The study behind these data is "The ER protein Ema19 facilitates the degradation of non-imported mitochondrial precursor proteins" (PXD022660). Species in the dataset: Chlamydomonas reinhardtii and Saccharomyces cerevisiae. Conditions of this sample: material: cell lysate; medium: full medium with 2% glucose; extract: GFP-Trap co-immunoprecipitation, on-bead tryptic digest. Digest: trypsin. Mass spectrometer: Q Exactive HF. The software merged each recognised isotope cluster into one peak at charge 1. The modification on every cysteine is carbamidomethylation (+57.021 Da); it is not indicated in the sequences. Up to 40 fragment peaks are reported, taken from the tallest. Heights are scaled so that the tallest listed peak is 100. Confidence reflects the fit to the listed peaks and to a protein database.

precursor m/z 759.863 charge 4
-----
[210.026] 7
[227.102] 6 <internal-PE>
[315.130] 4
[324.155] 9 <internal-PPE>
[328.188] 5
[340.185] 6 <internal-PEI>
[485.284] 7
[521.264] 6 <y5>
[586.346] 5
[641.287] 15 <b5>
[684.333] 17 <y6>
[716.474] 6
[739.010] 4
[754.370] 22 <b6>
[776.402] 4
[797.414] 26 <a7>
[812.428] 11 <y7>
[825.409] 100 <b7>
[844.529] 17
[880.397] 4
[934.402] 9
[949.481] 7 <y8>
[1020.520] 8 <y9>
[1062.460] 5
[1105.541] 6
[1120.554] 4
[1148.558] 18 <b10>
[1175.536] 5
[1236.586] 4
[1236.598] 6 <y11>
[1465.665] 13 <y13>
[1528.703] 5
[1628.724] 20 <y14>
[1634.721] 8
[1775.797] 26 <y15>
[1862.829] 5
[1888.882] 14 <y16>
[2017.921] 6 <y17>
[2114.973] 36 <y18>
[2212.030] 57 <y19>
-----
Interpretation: [+42.0106]-SRPEELAPPEIFYNDSEAHKYTGSTR
Confidence in the match: confident
Formula: C133H198N36O46
Bonds covered: 15 of 25
From protein: 18S rRNA (guanine(1575)-N(7))-methyltransferase (BUD23, P25627)
Precursor neutral mass: 3035.423 Da